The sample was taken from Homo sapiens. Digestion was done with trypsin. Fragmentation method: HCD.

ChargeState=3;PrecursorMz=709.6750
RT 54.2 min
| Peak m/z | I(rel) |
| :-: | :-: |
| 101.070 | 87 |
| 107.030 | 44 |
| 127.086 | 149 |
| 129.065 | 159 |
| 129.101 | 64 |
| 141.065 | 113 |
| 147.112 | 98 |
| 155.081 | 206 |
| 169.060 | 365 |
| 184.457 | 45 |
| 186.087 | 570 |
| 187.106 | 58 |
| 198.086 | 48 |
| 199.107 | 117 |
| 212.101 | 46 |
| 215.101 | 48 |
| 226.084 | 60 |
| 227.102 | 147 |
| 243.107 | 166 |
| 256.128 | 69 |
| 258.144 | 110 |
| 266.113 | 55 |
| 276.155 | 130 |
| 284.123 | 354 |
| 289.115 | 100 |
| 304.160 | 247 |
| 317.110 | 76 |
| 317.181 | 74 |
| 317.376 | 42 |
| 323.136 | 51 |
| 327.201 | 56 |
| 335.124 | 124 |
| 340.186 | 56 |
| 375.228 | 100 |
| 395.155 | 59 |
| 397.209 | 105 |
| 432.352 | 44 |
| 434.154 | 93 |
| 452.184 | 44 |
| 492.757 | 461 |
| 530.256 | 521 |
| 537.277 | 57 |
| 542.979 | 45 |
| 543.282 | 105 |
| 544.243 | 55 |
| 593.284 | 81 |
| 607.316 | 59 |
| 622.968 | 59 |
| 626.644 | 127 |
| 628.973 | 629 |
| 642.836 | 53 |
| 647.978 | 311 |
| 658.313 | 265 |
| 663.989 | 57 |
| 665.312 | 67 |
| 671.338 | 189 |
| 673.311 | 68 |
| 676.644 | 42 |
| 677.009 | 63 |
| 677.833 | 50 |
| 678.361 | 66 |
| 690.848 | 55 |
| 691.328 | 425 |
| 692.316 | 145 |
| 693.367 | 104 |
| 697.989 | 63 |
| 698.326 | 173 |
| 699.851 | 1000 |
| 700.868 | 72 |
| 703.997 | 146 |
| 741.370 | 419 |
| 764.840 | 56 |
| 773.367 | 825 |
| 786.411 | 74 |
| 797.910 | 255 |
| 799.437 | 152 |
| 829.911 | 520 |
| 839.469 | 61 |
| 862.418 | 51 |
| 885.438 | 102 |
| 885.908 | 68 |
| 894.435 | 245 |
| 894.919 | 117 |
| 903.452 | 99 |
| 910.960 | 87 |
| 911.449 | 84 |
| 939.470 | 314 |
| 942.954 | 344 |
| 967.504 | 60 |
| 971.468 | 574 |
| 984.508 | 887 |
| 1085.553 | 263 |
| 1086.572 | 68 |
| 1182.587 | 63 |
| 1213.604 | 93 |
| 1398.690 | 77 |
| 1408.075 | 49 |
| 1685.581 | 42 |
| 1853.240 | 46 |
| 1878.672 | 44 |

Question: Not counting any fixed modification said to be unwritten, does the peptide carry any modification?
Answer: Yes, it bears oxidation on M7.

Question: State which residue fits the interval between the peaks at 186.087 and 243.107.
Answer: Here the gap is 57.020, a match for glycine (G) with its residue mass of 57.021.

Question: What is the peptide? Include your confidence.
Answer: GQGPELM(ox)GGAQTPTKQPEER
Confidence: very high, 99%

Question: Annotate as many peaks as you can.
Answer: 101.07: Q immonium, 127.09: int. GP-CO, 129.07: int. GA, 155.08: int. GP, 169.06: b(2)-NH3, 186.09: b(2), 199.11: int. TP, 226.08: b(3)-NH3, 227.10: int. PE, 243.11: b(3), 266.11: int. GPE-H2O, 284.12: int. GPE, 304.16: y(2), 323.14: b(4)-NH3, 327.20: int. PTK, 340.19: int. PEL, 397.21: int. GPEL, 492.76: y(8)++, 530.26: y(4), 543.28: y(9)++, 544.24: int. PELM(ox)G, 607.32: y(10)++, 628.97: y(17)+++, 642.84: y(11)++, 647.98: y(18)+++, 658.31: y(5), 671.34: y(12)++, 690.85: y(13)-H2O++, 699.85: y(13)++, 704.00: precursor-NH3+++, 741.37: y(14)-CH4SO++, 773.37: y(14)++, 786.41: y(6), 797.91: y(15)-CH4SO++, 829.91: y(15)++, 885.91: y(16)-NH3++, 894.44: y(16)++, 910.96: y(17)-CH4SO++, 939.47: y(18)-CH4SO++, 942.95: y(17)++, 971.47: y(18)++, 984.51: y(8), 1085.55: y(9), 1213.60: y(10), 1398.69: y(13)